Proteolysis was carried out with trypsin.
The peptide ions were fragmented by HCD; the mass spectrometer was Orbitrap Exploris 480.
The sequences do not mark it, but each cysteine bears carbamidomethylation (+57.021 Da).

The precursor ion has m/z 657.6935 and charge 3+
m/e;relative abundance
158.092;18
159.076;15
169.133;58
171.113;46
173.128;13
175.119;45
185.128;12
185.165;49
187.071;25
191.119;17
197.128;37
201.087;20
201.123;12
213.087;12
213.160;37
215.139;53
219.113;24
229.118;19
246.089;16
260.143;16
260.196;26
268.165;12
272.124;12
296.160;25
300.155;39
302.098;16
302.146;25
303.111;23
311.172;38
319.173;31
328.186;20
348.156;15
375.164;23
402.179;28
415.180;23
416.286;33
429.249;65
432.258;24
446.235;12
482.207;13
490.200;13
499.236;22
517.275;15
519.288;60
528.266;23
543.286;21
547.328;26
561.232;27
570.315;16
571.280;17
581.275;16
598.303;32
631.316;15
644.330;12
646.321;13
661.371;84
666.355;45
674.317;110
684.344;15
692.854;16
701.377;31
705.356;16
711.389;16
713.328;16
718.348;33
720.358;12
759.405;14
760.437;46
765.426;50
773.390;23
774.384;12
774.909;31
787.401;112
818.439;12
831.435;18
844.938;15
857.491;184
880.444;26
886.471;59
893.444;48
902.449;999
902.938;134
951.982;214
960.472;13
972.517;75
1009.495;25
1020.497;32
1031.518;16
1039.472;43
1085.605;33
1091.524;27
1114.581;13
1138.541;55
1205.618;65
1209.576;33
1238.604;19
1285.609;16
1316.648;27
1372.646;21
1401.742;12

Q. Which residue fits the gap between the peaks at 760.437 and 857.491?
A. The gap amounts to 97.054; the matching residue is proline (P) at residue mass 97.053.

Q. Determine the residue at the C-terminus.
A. Lysine, K.

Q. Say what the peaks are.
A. 260.20 is y2 +IK | 416.29 is y4 +GV | 547.33 is y5 +M | 661.37 is y6 +N | 760.44 is y7 +V | 857.49 is y8 +P | 429.25 is y8 2+ | 972.52 is y9 +D | 1085.61 is y10 +L | 260.14 is b2 +MK | 490.20 is b4 +DD | 561.23 is b5 +A | 674.32 is b6 +I | 787.40 is b7 +I | 886.47 is b8 +V | 1114.58 is b10 +LD | 646.32 is a6 | 759.41 is a7 | 302.10 is int(DDA) | 303.11 is int(NMG) | 311.17 is int(PVN) | 328.19 is int(VLD) | 402.18 is int(VNMG) | 415.18 is int(DDAI) | 499.24 is int(PVNMG) | 598.30 is int(PVNMGV)

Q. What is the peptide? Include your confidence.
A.
1. MKDDAIIVLDPVNMGVIK (99%)
Likely interfering peptide: GELVSAIAAEAELSNAAAER, charge 3, m/z 658.00; its peaks: 175.12 is y1 | 187.07 is b2 | 300.16 is b3 | 446.24 is y4 | 517.28 is y5 | 631.32 is y6 | 718.35 is y7 | 831.44 is y8 | 960.47 is y9 | 1031.52 is y10